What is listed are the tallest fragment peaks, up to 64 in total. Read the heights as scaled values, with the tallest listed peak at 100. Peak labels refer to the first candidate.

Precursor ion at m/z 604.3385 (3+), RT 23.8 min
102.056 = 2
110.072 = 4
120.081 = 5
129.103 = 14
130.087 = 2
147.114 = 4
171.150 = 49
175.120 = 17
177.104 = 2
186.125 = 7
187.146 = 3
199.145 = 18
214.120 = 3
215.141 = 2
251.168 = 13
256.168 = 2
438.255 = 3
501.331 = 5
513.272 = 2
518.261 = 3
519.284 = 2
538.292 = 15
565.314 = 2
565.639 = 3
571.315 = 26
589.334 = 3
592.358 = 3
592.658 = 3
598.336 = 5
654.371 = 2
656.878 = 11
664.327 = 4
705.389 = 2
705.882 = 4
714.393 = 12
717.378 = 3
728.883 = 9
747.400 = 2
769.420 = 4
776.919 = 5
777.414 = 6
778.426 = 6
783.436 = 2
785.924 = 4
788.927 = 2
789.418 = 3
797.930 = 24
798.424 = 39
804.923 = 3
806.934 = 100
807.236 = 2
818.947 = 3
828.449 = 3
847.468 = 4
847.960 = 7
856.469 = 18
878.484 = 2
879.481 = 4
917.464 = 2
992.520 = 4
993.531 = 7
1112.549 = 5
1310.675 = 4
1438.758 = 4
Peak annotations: {"y1": 175.120, "y4": 501.331, "y4^2+": 251.168, "y11^2+": 592.358, "y12^2+": 656.878, "y13^2+": 714.393, "y14^2+": 778.426, "y14^3+": 519.284, "y15^2+": 806.934, "y15^3+": 538.292, "y16^2+": 856.469, "y16^3+": 571.315, "b2": 199.145, "b3": 256.168, "b10^2+": 513.272, "b13": 1310.675, "b16^2+": 818.947, "y13-H2O^2+": 705.389, "y13-NH3^2+": 705.882, "y14-H2O^2+": 769.420, "y15-H2O^2+": 797.930, "y15-NH3^2+": 798.424, "y16-H2O^2+": 847.468, "y16-NH3^2+": 847.960, "a2": 171.150, "E immonium": 102.056}
Top candidate: VVGQDEAVRAVADAVRR
Confidence: 99%
Modifications: none; Chemical formula: C75H131N27O25; Mass error: +7.0 ppm; Bond coverage: 9 of 16; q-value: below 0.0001

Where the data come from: The sample under study is from Acididesulfobacillus acetoxydans. Conditions of this sample: strain: DSM 29876; material: cells; medium: anoxic basal medium with glycerol and yeast extract; time: mid-exponential phase; treatment: sulfate as electron acceptor (20 mM sulfate). The enzyme used for digestion was trypsin. Instrument: Orbitrap Exploris 480 (fragmentation by HCD).